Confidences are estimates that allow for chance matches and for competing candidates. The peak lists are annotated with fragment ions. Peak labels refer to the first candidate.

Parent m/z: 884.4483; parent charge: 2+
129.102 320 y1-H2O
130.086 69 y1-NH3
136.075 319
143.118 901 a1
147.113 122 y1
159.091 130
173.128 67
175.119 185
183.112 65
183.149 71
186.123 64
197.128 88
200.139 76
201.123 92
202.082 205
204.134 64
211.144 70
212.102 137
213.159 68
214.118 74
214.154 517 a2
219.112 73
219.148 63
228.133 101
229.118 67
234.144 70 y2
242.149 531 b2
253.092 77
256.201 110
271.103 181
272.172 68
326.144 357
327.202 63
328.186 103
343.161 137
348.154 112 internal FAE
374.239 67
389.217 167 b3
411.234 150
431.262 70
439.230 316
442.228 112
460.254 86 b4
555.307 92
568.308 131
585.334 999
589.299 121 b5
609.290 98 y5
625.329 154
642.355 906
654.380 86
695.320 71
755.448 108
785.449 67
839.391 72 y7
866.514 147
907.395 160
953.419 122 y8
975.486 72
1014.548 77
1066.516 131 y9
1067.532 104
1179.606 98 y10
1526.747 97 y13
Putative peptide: [Carbamidomethyl]-LAFAEILNTENNFSK
Posterior probability: 70%
Precursor neutral mass: 1766.882 Da

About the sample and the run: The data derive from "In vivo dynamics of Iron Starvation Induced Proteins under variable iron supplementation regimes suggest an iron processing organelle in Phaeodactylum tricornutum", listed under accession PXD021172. The biological material was derived from Phaeodactylum tricornutum. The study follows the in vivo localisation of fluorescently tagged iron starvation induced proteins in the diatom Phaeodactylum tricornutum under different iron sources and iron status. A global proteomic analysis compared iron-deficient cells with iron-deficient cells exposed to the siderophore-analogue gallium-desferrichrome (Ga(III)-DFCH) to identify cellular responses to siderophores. Sample details: material: cells. Digestion protease: trypsin. The instrument used was Q Exactive Plus.